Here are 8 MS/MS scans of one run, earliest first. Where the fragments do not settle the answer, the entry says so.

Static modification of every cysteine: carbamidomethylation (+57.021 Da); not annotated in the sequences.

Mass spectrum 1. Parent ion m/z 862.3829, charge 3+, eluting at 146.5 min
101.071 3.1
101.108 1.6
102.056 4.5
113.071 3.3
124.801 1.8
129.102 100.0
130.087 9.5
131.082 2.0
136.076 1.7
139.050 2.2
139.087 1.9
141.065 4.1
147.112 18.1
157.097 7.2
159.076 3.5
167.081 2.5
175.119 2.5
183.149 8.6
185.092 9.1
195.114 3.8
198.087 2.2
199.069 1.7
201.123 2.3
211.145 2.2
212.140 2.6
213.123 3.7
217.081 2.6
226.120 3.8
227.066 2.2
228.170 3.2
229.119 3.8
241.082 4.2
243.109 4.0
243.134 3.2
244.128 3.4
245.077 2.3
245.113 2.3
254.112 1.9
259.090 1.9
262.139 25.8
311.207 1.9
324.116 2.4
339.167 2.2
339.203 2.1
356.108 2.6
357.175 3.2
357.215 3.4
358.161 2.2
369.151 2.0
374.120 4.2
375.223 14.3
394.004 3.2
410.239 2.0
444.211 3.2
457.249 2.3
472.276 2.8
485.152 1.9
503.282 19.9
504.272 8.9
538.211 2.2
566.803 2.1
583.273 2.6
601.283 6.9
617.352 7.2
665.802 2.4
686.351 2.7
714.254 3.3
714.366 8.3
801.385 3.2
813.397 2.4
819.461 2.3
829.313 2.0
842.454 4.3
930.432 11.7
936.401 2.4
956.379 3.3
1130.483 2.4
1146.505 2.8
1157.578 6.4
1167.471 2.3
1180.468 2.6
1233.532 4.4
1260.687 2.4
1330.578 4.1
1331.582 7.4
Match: KVEEDLKADEPSSEES[+79.9663]DLEIDK - 0.85; else KVEEDLKADEPSS[+79.9663]EESDLEIDK - 0.05
Mass error: -1.9 ppm
Marked peaks (best match): 129.102 [y1-H2O]; 262.139 [y2]; 147.112 [y1]; 375.223 [y3]; 930.432 [y8-H3PO4]; 130.087 [y1-NH3]; 504.272 [y4]; 714.366 [b6]; 617.352 [y5]; 601.283 [b5]; 1157.578 [b10]; 102.056 [E immonium]; 1233.532 [y11-H3PO4]; 842.454 [b7]; 374.120 [int. EED]; 1330.578 [y12-H3PO4]; 357.215 [b3]; 244.128 [y2-H2O]; 801.385 [y7-H3PO4]; 228.170 [b2]; 444.211 [int. KADE]; 1146.505 [y10-H3PO4]; 356.108 [int. EED-H2O]; 583.273 [b5-H2O]; 1130.483 [y20-H3PO4++]; 665.802 [y12-H3PO4++]; 936.401 [y16++]; 245.113 [y2-NH3]; 457.249 [b8++]; 211.145 [b2-NH3]; 358.161 [int. VEE]; 339.203 [b3-H2O]; 101.108 [a1]

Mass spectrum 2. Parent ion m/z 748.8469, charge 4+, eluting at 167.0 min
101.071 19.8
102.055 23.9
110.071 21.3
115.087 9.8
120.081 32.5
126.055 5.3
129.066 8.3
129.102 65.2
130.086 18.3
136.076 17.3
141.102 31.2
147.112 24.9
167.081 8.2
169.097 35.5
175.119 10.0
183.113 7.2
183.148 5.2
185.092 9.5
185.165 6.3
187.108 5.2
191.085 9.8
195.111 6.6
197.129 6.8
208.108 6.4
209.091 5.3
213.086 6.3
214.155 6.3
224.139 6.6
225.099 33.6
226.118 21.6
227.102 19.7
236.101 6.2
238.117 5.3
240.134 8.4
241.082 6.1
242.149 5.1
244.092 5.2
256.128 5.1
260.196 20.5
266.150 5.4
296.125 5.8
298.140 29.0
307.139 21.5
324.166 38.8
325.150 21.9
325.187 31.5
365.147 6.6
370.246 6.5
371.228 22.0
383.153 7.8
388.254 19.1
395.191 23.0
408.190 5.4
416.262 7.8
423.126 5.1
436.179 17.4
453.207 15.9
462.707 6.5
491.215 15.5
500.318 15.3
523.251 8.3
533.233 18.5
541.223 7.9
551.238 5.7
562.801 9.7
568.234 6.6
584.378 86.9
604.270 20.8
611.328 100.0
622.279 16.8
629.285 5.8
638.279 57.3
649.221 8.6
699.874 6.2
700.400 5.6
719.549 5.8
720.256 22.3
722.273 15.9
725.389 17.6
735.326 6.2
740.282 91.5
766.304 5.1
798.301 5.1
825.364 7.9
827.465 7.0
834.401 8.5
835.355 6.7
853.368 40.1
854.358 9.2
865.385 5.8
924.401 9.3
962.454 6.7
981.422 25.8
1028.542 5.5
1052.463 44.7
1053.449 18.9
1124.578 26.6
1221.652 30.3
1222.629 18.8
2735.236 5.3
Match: SHVEDGDIAGAPASS[+79.9663]PEAPPAEQDPVQLK - 0.75; else SHVEDGDIAGAPAS[+79.9663]SPEAPPAEQDPVQLK - 0.25
Protein's organism: Homo sapiens
Marked peaks (best match): 611.328 [y11++]; 740.282 [b7]; 584.378 [y5]; 129.102 [y1-H2O]; 638.279 [int. PPAEQD]; 1052.463 [b11]; 853.368 [b8]; 324.166 [b3]; 169.097 [int. AP]; 225.099 [b2]; 325.187 [int. PVQ]; 141.102 [int. AP-CO]; 1221.652 [y11]; 298.140 [int. PEA]; 1124.578 [y10]; 981.422 [b10]; 147.112 [y1]; 102.055 [E immonium]; 395.191 [int. PEAP]; 371.228 [y3-NH3]; 226.118 [int. GAP]; 110.071 [H immonium]; 260.196 [y2]; 101.071 [Q immonium]; 227.102 [int. PE]; 388.254 [y3]; 130.086 [y1-NH3]; 453.207 [b4]; 722.273 [b7-H2O]; 491.215 [b10++]; 562.801 [y10++]; 185.092 [int. DP-CO]; 924.401 [b9]; 649.221 [int. PASS[+79.9663]PE]; 834.401 [y15-H2O++]; 240.134 [int. APA]; 129.066 [int. AG]; 523.251 [int. PPAEQ]; 541.223 [int. PAEQD]; 827.465 [y7]; 197.129 [int. PV]; 962.454 [y18-NH3++]; 835.355 [b8-H2O]; 568.234 [b5]; 195.111 [int. PP]; 462.707 [b9++]; 370.246 [y3-H2O]; 214.155 [int. QL-CO]; 213.086 [int. DP]; 266.150 [int. APP]; 209.091 [int. PE-H2O]; 238.117 [int. PAS-H2O]; 244.092 [int. QD]; 242.149 [int. QL]; 256.128 [int. PAS]; 423.126 [int. PASS[+79.9663]]

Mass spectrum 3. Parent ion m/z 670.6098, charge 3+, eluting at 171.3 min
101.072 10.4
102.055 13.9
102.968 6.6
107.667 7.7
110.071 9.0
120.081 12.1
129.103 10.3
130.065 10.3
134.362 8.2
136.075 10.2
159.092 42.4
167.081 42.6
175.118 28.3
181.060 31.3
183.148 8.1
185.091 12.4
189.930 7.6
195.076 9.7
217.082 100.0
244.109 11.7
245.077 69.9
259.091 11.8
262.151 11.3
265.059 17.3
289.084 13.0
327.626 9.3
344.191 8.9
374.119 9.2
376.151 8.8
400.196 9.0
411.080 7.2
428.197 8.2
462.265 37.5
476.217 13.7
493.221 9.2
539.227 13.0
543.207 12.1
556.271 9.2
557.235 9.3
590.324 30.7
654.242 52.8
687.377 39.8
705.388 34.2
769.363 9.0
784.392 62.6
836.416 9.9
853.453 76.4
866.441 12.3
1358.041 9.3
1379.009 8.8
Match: DEEPSGWEEPS[+79.9663]PQSISR - 0.99
Mass error: +1.2 ppm | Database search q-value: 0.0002 | Protein's organism: Homo sapiens
Marked peaks: 217.082 [a2]; 853.453 [y8-H3PO4]; 245.077 [b2]; 167.081 [int. PS-H2O]; 159.092 [W immonium]; 687.377 [y6]; 462.265 [y4]; 590.324 [y5]; 175.118 [y1]; 265.059 [int. PS[+79.9663]]; 102.055 [E immonium]; 476.217 [y8++]; 185.091 [int. PS]; 259.091 [int. EE]; 244.109 [int. GW]; 262.151 [y2]; 101.072 [Q immonium]; 557.235 [int. PSGWE]; 556.271 [y10-H3PO4++]; 374.119 [b3]; 344.191 [y6++]

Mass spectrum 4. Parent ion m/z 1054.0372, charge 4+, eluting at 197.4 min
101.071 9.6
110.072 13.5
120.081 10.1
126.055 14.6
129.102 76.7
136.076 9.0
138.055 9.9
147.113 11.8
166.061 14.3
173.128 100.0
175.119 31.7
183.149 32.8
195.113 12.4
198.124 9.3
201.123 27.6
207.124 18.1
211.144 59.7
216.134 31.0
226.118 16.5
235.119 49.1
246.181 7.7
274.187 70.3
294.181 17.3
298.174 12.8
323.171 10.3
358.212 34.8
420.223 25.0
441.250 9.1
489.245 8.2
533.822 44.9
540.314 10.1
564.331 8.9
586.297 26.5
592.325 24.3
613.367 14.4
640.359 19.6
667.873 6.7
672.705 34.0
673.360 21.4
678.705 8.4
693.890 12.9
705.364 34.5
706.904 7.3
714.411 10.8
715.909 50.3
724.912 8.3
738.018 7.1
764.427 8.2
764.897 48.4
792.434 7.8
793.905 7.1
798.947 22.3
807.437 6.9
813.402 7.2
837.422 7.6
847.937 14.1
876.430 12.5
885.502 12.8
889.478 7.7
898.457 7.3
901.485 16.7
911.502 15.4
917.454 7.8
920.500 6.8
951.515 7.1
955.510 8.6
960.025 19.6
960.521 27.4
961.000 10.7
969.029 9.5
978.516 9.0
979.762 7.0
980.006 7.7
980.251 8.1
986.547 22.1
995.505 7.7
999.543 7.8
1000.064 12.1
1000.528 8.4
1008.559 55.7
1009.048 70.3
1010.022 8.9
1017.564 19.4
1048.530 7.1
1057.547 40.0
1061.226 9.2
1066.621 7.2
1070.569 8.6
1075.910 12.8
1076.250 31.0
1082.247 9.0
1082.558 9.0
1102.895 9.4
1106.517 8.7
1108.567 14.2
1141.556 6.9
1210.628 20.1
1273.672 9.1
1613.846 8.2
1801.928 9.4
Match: TVPLFPHPPVPSLSTSESKPPPQPS[+79.9663]PPTS[+79.9663]PVRTPLEVR - 0.50; else TVPLFPHPPVPS[+79.9663]LSTSESKPPPQPSPPTS[+79.9663]PVRTPLEVR - 0.10; else TVPLFPHPPVPSLSTSESKPPPQPS[+79.9663]PPT[+79.9663]SPVRTPLEVR - 0.05; else TVPLFPHPPVPSLSTSES[+79.9663]KPPPQPSPPTS[+79.9663]PVRTPLEVR - 0.05
Marked peaks (best match): 173.128 [a2]; 274.187 [y2]; 715.909 [y13-H3PO4++]; 764.897 [y13++]; 533.822 [y9++]; 1057.547 [y19-H3PO4++]; 358.212 [int. PLF]; 175.119 [y1]; 201.123 [b2]; 420.223 [int. PPPQ]; 592.325 [int. PLFPH]; 986.547 [b9]; 294.181 [int. PPV]; 613.367 [y5]; 847.937 [y15-H3PO4++]; 110.072 [H immonium]; 298.174 [b3]; 714.411 [y6]; 323.171 [int. PPQ]; 120.081 [F immonium]; 540.314 [b5-H2O]; 101.071 [Q immonium]; 1106.517 [y19++]; 1613.846 [y30-H3PO4++]; 792.434 [b7]; 889.478 [b8]; 1066.621 [y9]; 738.018 [y19+++]

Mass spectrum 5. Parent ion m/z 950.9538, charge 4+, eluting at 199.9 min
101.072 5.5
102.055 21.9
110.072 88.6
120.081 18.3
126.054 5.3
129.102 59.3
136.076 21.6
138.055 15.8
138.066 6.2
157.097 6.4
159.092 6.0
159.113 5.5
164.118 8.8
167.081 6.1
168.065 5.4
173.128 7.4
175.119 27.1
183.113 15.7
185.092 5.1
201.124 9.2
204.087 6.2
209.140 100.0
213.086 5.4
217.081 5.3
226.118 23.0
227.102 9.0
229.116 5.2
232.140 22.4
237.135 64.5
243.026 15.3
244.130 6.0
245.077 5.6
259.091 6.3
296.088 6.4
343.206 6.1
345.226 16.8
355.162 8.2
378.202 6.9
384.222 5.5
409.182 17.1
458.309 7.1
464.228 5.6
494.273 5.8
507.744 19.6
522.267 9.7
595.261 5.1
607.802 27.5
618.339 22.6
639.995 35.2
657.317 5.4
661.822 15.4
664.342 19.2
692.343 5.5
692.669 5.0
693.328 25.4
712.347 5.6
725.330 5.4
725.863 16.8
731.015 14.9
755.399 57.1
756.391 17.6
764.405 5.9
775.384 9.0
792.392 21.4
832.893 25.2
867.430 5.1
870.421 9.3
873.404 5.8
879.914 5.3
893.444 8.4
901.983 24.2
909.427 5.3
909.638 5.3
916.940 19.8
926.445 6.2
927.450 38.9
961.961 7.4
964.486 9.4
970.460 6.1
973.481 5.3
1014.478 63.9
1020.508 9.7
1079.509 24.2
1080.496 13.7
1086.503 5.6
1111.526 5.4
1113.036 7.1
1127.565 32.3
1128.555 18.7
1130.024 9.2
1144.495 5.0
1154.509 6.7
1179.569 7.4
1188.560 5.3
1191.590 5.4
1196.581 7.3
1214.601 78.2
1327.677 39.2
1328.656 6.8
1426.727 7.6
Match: HVGDLGNVTADKDGVADVS[+79.9663]IEDSVISLSGDHCIIGR - 0.98
Mass error: +3.6 ppm | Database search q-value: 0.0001 | Protein's organism: Homo sapiens
Marked peaks: 209.140 [a2]; 110.072 [H immonium]; 1214.601 [y11]; 237.135 [b2]; 1014.478 [y9]; 129.102 [int. VG-CO]; 755.399 [y6]; 1327.677 [y12]; 927.450 [y8]; 1127.565 [y10]; 607.802 [y11++]; 175.119 [y1]; 693.328 [b7]; 832.893 [b17++]; 1079.509 [b11]; 618.339 [y5]; 232.140 [y2]; 102.055 [E immonium]; 792.392 [b8]; 916.940 [b19-H3PO4++]; 507.744 [y9++]; 664.342 [y12++]; 409.182 [b4]; 345.226 [y3]; 183.113 [int. VT-H2O]; 661.822 [b13++]; 522.267 [b5]; 964.486 [b10]; 870.421 [y7]; 201.124 [int. VT]; 775.384 [b16++]; 893.444 [b9]; 1426.727 [y13]; 173.128 [int. VT-CO]; 1196.581 [y11-H2O]; 458.309 [y4]; 1113.036 [y21-H3PO4++]; 378.202 [y6++]; 157.097 [int. VG]; 926.445 [precursor-H3PO4++++]; 244.130 [int. DK]; 764.405 [a8]; 494.273 [a5]; 464.228 [y8++]; 245.077 [int. ED]; 384.222 [int. LGNV]; 217.081 [int. ED-CO]; 973.481 [b20-H3PO4++]; 1188.560 [b24-H3PO4++]; 909.427 [y8-H2O]; 229.116 [int. DL]; 1144.495 [b22++]

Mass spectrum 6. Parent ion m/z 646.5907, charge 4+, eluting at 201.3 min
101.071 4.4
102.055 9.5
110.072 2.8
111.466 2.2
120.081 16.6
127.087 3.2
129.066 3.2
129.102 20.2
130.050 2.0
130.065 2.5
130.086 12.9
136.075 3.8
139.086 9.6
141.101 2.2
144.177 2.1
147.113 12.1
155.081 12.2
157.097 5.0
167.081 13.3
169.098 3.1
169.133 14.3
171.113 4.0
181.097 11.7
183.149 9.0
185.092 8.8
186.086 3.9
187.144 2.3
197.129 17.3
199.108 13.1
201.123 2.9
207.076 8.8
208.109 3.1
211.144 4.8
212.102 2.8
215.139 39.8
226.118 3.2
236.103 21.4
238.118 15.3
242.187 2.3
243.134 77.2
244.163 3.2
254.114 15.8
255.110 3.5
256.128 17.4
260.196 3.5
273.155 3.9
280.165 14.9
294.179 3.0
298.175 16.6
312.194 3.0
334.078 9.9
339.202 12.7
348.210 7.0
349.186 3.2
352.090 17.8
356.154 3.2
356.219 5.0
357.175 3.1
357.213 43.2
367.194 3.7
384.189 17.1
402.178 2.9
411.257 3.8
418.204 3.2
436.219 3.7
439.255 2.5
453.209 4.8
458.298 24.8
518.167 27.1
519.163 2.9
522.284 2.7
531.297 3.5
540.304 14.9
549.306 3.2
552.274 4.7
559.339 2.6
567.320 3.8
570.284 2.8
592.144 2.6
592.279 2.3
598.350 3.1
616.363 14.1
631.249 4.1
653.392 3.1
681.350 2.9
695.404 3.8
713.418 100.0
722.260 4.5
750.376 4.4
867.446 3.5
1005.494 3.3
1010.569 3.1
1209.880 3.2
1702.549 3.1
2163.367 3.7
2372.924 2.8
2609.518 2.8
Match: IEIPVTPTGQSVPSS[+79.9663]PSIPGTPTLK - 0.60; else IEIPVTPTGQS[+79.9663]VPSSPSIPGTPTLK - 0.15; else IEIPVTPTGQSVPS[+79.9663]SPSIPGTPTLK - 0.10
Protein's organism: Homo sapiens
Marked peaks (best match): 713.418 [y7]; 243.134 [b2]; 357.213 [y7++]; 215.139 [a2]; 458.298 [y4]; 129.102 [y1-H2O]; 352.090 [int. PSS[+79.9663]]; 256.128 [int. PTG]; 197.129 [int. PV]; 384.189 [int. PTGQ]; 298.175 [int. PVT]; 238.118 [int. PTG-H2O]; 280.165 [int. PVT-H2O]; 540.304 [y11-H3PO4++]; 169.133 [int. PV-CO]; 616.363 [y6]; 167.081 [int. PS-H2O]; 199.108 [int. TP]; 130.086 [y1-NH3]; 155.081 [int. PG]; 147.113 [y1]; 181.097 [int. TP-H2O]; 334.078 [int. PSS[+79.9663]-H2O]; 102.055 [E immonium]; 183.149 [int. IP-CO]; 185.092 [int. PS]; 348.210 [y7-H2O++]; 157.097 [int. PS-CO]; 356.219 [b3]; 211.144 [int. IP]; 101.071 [Q immonium]; 171.113 [int. TP-CO]; 186.086 [int. GQ]; 411.257 [int. IPVT]; 695.404 [y7-H2O]; 260.196 [y2]; 127.087 [int. PG-CO]; 653.392 [b6]; 598.350 [y6-H2O]; 357.175 [int. TPTG]; 1010.569 [y10]; 294.179 [int. PTL-H2O]; 312.194 [int. PTL]; 201.123 [int. VT]; 681.350 [y13++]; 570.284 [int. PTGQSV]; 559.339 [y5]; 439.255 [int. EIPV]; 242.187 [y2-H2O]

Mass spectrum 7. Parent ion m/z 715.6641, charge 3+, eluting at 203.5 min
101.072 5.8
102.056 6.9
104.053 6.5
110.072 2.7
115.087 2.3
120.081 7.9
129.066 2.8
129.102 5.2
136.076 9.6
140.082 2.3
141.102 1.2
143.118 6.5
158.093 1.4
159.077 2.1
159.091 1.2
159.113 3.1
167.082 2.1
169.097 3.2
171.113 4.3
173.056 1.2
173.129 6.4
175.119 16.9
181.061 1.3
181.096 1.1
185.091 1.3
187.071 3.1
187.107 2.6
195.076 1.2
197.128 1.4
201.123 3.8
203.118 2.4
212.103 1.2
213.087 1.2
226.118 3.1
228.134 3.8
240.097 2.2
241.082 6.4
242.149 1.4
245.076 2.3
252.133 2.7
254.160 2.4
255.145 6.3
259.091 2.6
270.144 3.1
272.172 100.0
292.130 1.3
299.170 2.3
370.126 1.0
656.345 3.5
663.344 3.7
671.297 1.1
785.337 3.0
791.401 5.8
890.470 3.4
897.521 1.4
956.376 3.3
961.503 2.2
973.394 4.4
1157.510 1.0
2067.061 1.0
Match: SLS[+79.9663]TNGENMGLAVQYLDPR - 0.70; else SLST[+79.9663]NGENMGLAVQYLDPR - 0.20; else S[+79.9663]LSTNGENMGLAVQYLDPR - 0.05
Protein's organism: Homo sapiens
Marked peaks (best match): 272.172 [y2]; 175.119 [y1]; 136.076 [Y immonium]; 102.056 [E immonium]; 143.118 [int. GL-CO]; 104.053 [M immonium]; 173.129 [a2]; 255.145 [y2-NH3]; 791.401 [y6]; 101.072 [Q immonium]; 973.394 [b10-H3PO4]; 171.113 [int. GL]; 228.134 [int. VQ]; 201.123 [b2]; 663.344 [y5]; 890.470 [y7]; 270.144 [b3-H3PO4]; 187.071 [int. GE]; 785.337 [b8-H3PO4]; 254.160 [y2-H2O]; 299.170 [int. AVQ]; 961.503 [y8]; 159.077 [int. GE-CO]; 242.149 [int. GLA]; 158.093 [y1-NH3]; 185.091 [int. DP-CO]; 292.130 [int. QY]; 213.087 [int. DP]; 671.297 [b7-H3PO4]; 1157.510 [b12-H3PO4]

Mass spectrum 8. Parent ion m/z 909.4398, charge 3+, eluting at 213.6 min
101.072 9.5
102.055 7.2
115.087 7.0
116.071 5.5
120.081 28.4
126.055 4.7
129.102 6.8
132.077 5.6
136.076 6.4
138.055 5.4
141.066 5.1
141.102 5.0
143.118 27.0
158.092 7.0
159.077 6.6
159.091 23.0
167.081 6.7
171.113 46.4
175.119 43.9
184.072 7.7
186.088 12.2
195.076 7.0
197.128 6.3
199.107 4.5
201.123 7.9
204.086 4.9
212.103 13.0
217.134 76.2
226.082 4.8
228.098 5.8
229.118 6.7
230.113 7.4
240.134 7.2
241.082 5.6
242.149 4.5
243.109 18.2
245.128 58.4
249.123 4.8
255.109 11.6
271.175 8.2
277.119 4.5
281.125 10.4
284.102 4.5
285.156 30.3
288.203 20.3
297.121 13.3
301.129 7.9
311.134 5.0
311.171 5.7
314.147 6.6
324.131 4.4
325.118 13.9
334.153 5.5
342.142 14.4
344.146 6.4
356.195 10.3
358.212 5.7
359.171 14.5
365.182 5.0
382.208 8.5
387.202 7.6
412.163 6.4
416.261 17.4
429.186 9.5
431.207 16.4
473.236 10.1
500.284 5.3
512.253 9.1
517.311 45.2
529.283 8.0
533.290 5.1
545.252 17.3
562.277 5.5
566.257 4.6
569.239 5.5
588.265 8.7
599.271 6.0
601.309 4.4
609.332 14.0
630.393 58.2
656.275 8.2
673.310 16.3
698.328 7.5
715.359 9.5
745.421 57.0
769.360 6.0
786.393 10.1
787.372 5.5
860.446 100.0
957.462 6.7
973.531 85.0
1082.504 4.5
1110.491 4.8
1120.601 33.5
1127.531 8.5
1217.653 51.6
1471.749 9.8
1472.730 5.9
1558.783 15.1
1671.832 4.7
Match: VANPFWNQLSAS[+79.9663]NPFLDDITQLR - 0.55; else VANPFWNQLS[+79.9663]ASNPFLDDITQLR - 0.40
Protein's organism: Homo sapiens
Marked peaks (best match): 860.446 [y7]; 973.531 [y8]; 217.134 [int. PF-CO]; 245.128 [int. PF]; 630.393 [y5]; 745.421 [y6]; 1217.653 [y10]; 171.113 [b2]; 517.311 [y4]; 175.119 [y1]; 1120.601 [y9]; 285.156 [b3]; 120.081 [F immonium]; 143.118 [a2]; 159.091 [W immonium]; 288.203 [y2]; 243.109 [int. NQ]; 416.261 [y3]; 545.252 [int. NPFW]; 431.207 [int. PFW]; 673.310 [int. PFWNQ]; 1558.783 [y14-H3PO4]; 359.171 [int. NPF]; 609.332 [y10++]; 212.103 [int. NP]; 186.088 [int. AN]; 356.195 [int. NQL]; 786.393 [int. PFWNQL]; 1471.749 [y13-H3PO4]; 429.186 [int. WNQ]; 101.072 [Q immonium]; 715.359 [b6]; 512.253 [b5-NH3]; 588.265 [int. PFLDD]; 382.208 [b4]; 271.175 [y2-NH3]; 529.283 [b5]; 301.129 [int. WN]; 201.123 [int. LS]; 698.328 [b6-NH3]; 230.113 [int. TQ]; 158.092 [y1-NH3]; 957.462 [b8]; 229.118 [int. LD]; 159.077 [int. SA]; 344.146 [int. LDD]; 358.212 [int. PFL]; 334.153 [int. FW]; 500.284 [y4-NH3]; 141.066 [int. SA-H2O]; 365.182 [b4-NH3]; 242.149 [int. QL]

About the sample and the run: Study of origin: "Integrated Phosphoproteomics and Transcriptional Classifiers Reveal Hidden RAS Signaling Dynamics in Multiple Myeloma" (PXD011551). Derived from Homo sapiens. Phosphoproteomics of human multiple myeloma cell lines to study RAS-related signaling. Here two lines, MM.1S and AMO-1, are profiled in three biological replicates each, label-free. Sample details: health: multiple myeloma; strain: MM.1S; extract: phosphopeptide enrichment (Fe3+-IMAC). Digest: trypsin. Data were collected with HCD fragmentation on Q Exactive Plus.